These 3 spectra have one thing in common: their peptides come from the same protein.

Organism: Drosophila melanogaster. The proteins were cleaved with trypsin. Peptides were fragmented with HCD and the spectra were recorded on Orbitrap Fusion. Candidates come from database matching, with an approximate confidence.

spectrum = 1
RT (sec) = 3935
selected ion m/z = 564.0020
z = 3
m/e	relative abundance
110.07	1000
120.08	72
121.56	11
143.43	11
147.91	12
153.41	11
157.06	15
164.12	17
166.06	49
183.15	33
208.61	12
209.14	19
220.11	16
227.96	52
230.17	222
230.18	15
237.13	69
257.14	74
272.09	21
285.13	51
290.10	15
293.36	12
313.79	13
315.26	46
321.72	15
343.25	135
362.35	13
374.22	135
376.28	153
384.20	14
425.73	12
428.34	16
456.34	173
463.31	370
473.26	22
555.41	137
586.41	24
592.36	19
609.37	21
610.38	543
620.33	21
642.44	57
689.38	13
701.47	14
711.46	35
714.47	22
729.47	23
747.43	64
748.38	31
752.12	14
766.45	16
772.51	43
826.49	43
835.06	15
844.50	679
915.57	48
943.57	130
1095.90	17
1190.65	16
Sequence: [+229.1629]-LIVSSDVHFSK[+229.1629] (99%)
Annotation:
y(1) 376.28
y(2) 463.31
y(3) 610.38
y(4) 747.43
y(4)++ 374.22
b(1) 343.25
b(2) 456.34
b(3) 555.41
b(4) 642.44
b(5) 729.47
b(6) 844.50
b(7) 943.57
y(3)-H2O 592.36
b(5)-H2O 711.46
b(6)-H2O 826.49
a(1) 315.26
a(2) 428.34
a(5) 701.47
a(7) 915.57
internal VH-CO 209.14
internal VH 237.13
internal HF-CO 257.14
internal SSD-H2O 272.09
internal HF 285.13
internal SSD 290.10
internal VHF 384.20
immonium H 110.07
immonium F 120.08
intact tag 230.17

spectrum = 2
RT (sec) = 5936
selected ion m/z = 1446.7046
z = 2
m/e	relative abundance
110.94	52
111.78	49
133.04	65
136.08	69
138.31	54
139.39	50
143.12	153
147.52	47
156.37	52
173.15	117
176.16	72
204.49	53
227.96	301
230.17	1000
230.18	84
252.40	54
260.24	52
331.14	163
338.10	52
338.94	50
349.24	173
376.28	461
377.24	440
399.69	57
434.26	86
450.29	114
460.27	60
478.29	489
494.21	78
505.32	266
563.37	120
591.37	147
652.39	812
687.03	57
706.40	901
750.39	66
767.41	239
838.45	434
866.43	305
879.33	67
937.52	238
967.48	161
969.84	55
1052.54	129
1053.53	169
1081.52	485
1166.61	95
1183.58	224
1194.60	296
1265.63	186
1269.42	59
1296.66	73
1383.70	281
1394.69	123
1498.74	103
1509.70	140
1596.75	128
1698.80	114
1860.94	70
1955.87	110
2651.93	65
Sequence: [+229.1629]-FTIDC[+57.0215]TNIAEDSIMDVADFEK[+229.1629] (99%)
Annotation:
y(1) 376.28
y(2) 505.32
y(3) 652.39
y(4) 767.41
y(5) 838.45
y(6) 937.52
y(7) 1052.54
y(8) 1183.58
y(9) 1296.66
y(10) 1383.70
y(11) 1498.74
y(13) 1698.80
b(1) 377.24
b(2) 478.29
b(3) 591.37
b(4) 706.40
b(5) 866.43
b(6) 967.48
b(7) 1081.52
b(8) 1194.60
b(9) 1265.63
b(10) 1394.69
b(11) 1509.70
b(12) 1596.75
b(15) 1955.87
y(4)-NH3 750.39
b(2)-H2O 460.27
a(1) 349.24
a(2) 450.29
a(3) 563.37
a(7) 1053.53
a(8) 1166.61
immonium C(cam) 133.04
intact tag 230.17

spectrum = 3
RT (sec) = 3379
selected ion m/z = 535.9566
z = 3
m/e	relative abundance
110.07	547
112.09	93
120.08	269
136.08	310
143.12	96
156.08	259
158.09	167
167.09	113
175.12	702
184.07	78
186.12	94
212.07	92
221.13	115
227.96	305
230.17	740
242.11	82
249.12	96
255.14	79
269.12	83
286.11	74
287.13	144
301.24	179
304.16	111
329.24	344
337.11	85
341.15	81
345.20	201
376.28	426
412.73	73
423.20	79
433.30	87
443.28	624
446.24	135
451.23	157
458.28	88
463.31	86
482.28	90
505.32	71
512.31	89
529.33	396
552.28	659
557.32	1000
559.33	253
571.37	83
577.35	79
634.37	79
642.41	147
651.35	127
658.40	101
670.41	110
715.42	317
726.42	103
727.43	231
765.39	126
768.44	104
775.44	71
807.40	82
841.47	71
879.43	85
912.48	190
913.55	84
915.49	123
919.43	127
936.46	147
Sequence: [+229.1629]-VNNLGNNVTFER (99%)
Annotation:
y(1) 175.12
y(2) 304.16
y(3) 451.23
y(4) 552.28
y(5) 651.35
y(6) 765.39
y(7) 879.43
y(8) 936.46
b(1) 329.24
b(2) 443.28
b(3) 557.32
b(4) 670.41
b(5) 727.43
b(6) 841.47
y(1)-NH3 158.09
y(2)-NH3 287.13
y(8)-NH3 919.43
a(1) 301.24
a(3) 529.33
a(4) 642.41
internal TF-CO 221.13
internal TF 249.12
internal GNN 286.11
immonium R-NH3 112.09
immonium F 120.08
intact tag 230.17

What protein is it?
Large ribosomal subunit protein eL22 (RpL22, P50887).

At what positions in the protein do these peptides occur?
FTIDCTNIAEDSIMDVADFEK (193-213), VNNLGNNVTFER (225-236), LIVSSDVHFSK (241-251).

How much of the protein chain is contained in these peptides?
The peptides cover 44 of the 299 residues, i.e. 15%.